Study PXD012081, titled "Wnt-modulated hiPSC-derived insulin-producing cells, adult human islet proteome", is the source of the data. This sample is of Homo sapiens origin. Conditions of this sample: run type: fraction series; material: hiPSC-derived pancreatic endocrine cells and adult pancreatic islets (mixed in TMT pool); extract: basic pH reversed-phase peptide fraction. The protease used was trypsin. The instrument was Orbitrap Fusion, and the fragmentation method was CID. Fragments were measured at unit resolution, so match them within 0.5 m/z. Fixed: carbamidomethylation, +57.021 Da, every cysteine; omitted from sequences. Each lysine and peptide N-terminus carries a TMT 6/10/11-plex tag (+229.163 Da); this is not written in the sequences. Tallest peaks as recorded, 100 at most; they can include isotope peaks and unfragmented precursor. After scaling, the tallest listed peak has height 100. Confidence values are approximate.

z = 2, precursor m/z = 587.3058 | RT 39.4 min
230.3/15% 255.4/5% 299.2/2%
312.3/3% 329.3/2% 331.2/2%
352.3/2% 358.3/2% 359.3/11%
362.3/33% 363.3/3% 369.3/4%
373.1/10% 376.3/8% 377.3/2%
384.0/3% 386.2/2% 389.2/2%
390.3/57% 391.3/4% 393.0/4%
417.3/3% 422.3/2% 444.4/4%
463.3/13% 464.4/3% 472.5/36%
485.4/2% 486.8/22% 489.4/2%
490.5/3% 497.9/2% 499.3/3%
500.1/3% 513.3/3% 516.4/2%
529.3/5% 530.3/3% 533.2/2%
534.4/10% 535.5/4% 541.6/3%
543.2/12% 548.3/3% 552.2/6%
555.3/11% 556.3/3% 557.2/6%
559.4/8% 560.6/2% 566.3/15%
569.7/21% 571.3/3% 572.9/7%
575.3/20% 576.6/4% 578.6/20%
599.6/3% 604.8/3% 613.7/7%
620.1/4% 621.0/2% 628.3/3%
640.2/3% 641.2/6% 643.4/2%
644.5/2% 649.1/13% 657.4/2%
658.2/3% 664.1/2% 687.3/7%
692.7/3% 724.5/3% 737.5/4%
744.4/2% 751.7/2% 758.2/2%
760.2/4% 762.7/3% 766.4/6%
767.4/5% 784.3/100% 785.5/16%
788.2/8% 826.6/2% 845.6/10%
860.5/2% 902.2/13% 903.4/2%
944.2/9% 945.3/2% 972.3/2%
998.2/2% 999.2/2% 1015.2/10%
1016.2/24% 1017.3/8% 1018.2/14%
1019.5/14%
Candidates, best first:
1) CPPGFGGPR | 98%
Elemental formula: C49[13C]4H81N14[15N]O13S
Matched intensity: 35%
Source protein: Protein crumbs homolog 2 (CRB2, Q5IJ48)
Position in protein: 1120-1128
Taxon: Homo sapiens
Observed mass: 1172.597 Da
Fragment assignments:
784.3  y8
390.3  b1
362.3  a1
785.5  y8 iso1
566.3  b3-H2O
902.2  b7
845.6  b6
788.2  b5
687.3  y7
641.2  b4
391.3  b1 iso1
533.2  y5
386.2  y4
903.4  b7 iso1